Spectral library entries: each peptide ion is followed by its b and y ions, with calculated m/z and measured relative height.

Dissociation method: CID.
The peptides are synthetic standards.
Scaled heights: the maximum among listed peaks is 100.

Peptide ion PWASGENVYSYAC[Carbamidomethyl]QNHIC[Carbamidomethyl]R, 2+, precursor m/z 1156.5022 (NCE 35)
{335.150, 4} y2
{355.176, 5} b3
{442.208, 4} b4
{448.234, 5} y3
{499.230, 3} b5
{585.293, 15} y4
{628.273, 12} b6
{654.782, 2} y10²⁺
{699.336, 14} y5
{742.315, 2} b7
{785.848, 2} y12²⁺
{827.394, 18} y6
{841.384, 26} b8
{842.870, 5} y13²⁺
{907.391, 2} y14²⁺
{935.902, 5} y15²⁺
{979.418, 19} y16²⁺
{987.425, 63} y7
{989.431, 2} b17²⁺
{1004.447, 14} b9
{1014.936, 46} y17²⁺
{1058.462, 60} y8
{1069.446, 2} b18²⁺
{1091.479, 9} b10
{1107.976, 8} y18²⁺
{1221.525, 38} y9
{1254.543, 4} b11
{1308.557, 89} y10
{1325.580, 7} b12
{1471.620, 100} y11
{1485.610, 2} b13
{1570.689, 15} y12
{1613.669, 3} b14
{1684.732, 26} y13
{1727.712, 5} b15
{1813.774, 6} y14
{1864.771, 6} b16
{1870.796, 7} y15
{1957.828, 10} y16
{1977.855, 12} b17

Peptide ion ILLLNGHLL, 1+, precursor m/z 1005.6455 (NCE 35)
{382.245, 3} y3
{439.266, 2} y4
{553.309, 4} y5
{666.393, 7} y6
{761.467, 70} b7
{779.477, 9} y7
{874.551, 100} b8
{892.561, 8} y8

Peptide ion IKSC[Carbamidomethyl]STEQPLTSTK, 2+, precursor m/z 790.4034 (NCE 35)
{242.186, 9} b2
{248.160, 5} y2
{329.218, 4} b3
{335.193, 12} y3
{436.240, 14} y4
{489.249, 2} b4
{549.324, 3} y5
{576.281, 3} b5
{623.311, 1} b11²⁺
{626.298, 1} y11²⁺
{646.377, 70} y6
{677.329, 4} b6
{717.351, 2} b13²⁺
{733.861, 52} y13²⁺
{774.436, 19} y7
{806.371, 11} b7
{903.478, 17} y8
{934.430, 33} b8
{1004.526, 20} y9
{1031.483, 2} b9
{1091.558, 25} y10
{1144.567, 13} b10
{1245.614, 11} b11
{1251.589, 20} y11
{1332.646, 5} b12
{1338.621, 100} y12
{1433.694, 3} b13

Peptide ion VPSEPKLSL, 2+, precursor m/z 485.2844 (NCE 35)
{197.128, 6} b2
{219.134, 3} y2
{413.203, 5} b4
{419.737, 15} b8²⁺
{435.750, 100} y8²⁺
{460.313, 2} y4
{557.366, 16} y5
{686.408, 2} y6
{751.435, 2} b7
{773.440, 15} y7
{838.467, 4} b8
{870.493, 4} y8

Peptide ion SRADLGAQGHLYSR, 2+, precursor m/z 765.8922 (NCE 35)
{244.140, 8} b2
{262.151, 4} y2
{315.178, 4} b3
{400.206, 2} b8²⁺
{425.214, 7} y3
{430.204, 77} b4
{494.752, 4} y9²⁺
{497.247, 22} b10²⁺
{538.298, 11} y4
{543.289, 7} b5
{551.294, 6} y10²⁺
{553.789, 20} b11²⁺
{600.310, 5} b6
{608.807, 2} y11²⁺
{635.320, 10} b12²⁺
{644.326, 5} y12²⁺
{671.347, 6} b7
{675.357, 9} y5
{678.836, 6} b13²⁺
{722.376, 12} y13²⁺
{732.379, 19} y6
{799.406, 8} b8
{856.427, 10} b9
{860.437, 10} y7
{931.474, 5} y8
{988.496, 31} y9
{993.486, 6} b10
{1101.580, 100} y10
{1106.570, 10} b11
{1216.607, 8} y11
{1269.633, 5} b12
{1287.644, 16} y12
{1356.666, 7} b13

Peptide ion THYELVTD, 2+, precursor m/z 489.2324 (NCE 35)
{235.092, 62} y2
{239.114, 1} b2
{334.161, 5} y3
{372.190, 2} b6²⁺
{422.714, 50} b7²⁺
{447.245, 2} y4
{531.220, 2} b4
{576.288, 1} y5
{644.304, 10} b5
{743.372, 100} b6
{844.420, 27} b7

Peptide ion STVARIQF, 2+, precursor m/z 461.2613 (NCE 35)
{189.087, 22} b2
{258.150, 1} b5²⁺
{282.169, 2} y4²⁺
{288.155, 17} b3
{314.692, 3} b6²⁺
{359.193, 43} b4
{367.221, 49} y6²⁺
{417.745, 4} y7²⁺
{563.330, 68} y4
{634.367, 100} y5
{733.436, 65} y6

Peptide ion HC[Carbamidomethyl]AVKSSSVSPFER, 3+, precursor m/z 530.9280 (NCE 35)
{175.119, 5} y1
{226.119, 2} y3²⁺
{274.645, 5} y4²⁺
{298.097, 21} b2
{318.161, 7} y5²⁺
{342.168, 11} b6²⁺
{367.695, 3} y6²⁺
{369.134, 6} b3
{385.684, 5} b7²⁺
{411.211, 9} y7²⁺
{429.200, 3} b8²⁺
{451.230, 7} y3
{454.727, 2} y8²⁺
{468.202, 35} b4
{478.735, 10} b9²⁺
{498.243, 2} y9²⁺
{522.251, 17} b10²⁺
{548.283, 51} y4
{562.291, 10} y10²⁺
{570.777, 1} b11²⁺
{596.297, 16} b5
{611.825, 7} y11²⁺
{635.315, 83} y5
{644.311, 2} b12²⁺
{647.344, 43} y12²⁺
{683.329, 4} b6
{708.832, 10} b13²⁺
{727.359, 100} y13²⁺
{734.383, 22} y6
{821.415, 14} y7
{857.393, 1} b8
{908.447, 11} y8
{956.462, 3} b9
{995.479, 9} y9
{1043.494, 2} b10